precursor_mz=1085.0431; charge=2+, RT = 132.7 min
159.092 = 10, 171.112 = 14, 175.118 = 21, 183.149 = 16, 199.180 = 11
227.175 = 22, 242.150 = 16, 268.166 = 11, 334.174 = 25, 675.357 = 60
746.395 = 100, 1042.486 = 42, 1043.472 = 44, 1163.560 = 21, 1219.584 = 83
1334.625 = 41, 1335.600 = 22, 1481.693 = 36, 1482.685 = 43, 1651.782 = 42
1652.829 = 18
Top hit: VAYLAGLFDGPGFDAPGFQAR, 90%
Modified residues: none
Elemental formula: C102H145N25O28
Calculated mass: 2168.0691 Da
Error: +1.2 ppm
Share of listed intensity explained: 63%
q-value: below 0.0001
Source protein: DNA alkylation repair enzyme (SPO2691, Q5LQ05)
Observed mass: 2168.072 Da
Order not shown by the fragments: V1-A2, L4-A5, G6-L7, F8-D9, G10-D14, P16-A20
Peak labels:
746.40 → y7
1219.58 → y12
675.36 → y6
1482.69 → y14 iso1
1651.78 → y16
1481.69 → y14
334.17 → b3
175.12 → y1
242.15 → internal LAG
171.11 → b2

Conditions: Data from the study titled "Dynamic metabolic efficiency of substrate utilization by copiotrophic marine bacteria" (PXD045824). The study's record names Alteromonas macleodii and Ruegeria pomeroyi DSS-3. Experimental condition: strain: DSS-3; material: cells; medium: acetate. Proteins were digested with trypsin. Data were collected on Orbitrap Fusion.